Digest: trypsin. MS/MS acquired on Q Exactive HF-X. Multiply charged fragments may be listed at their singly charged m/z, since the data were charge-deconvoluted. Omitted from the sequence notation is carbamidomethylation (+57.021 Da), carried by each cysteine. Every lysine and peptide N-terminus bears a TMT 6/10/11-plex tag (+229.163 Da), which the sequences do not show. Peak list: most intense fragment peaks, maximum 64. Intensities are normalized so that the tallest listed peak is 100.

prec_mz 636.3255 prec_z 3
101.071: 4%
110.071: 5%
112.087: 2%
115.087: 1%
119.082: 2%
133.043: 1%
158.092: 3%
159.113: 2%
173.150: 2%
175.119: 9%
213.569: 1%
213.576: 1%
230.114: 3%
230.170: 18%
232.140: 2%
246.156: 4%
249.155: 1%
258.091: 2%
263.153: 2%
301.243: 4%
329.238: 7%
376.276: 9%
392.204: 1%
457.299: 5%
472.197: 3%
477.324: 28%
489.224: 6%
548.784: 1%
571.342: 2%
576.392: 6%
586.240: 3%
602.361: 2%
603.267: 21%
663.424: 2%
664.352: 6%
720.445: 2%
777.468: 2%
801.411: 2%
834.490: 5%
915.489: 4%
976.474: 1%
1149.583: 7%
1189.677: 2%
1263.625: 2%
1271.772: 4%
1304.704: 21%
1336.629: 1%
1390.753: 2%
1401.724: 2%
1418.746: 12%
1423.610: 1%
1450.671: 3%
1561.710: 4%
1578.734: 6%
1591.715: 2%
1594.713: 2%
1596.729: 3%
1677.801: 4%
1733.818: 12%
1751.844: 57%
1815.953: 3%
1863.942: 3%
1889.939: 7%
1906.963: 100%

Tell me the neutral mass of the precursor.
Taking the proton mass 1.00728 off the m/z and then multiplying by 3 gives 1905.955 Da.

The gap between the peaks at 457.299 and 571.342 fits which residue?
Peak-to-peak difference 114.043; matches asparagine (N), residue mass 114.043.

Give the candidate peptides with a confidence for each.
VQNTCKDNPCGR
Conf.: confident, 99%
Also possible: none

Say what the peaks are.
{"101.071": "Imm-Q", "112.087": "Imm-R-NH3", "133.043": "Imm-C(cam)", "158.092": "y1-NH3", "175.119": "y1", "230.170": "whole tag", "232.140": "y2", "301.243": "a1", "329.238": "b1", "457.299": "b2", "472.197": "y4-NH3", "489.224": "y4", "571.342": "b3", "586.240": "y5-NH3", "603.267": "y5", "1189.677": "b6", "1304.704": "b7", "1336.629": "y9", "1390.753": "a8", "1401.724": "b8-NH3", "1418.746": "b8", "1450.671": "y10", "1561.710": "y11-NH3", "1578.734": "y11", "1906.963": "p"}

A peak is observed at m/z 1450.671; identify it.
The ion observed at m/z 1450.671 is y10. It represents the last 10 residues (NTCKDNPCGR), charge 1+.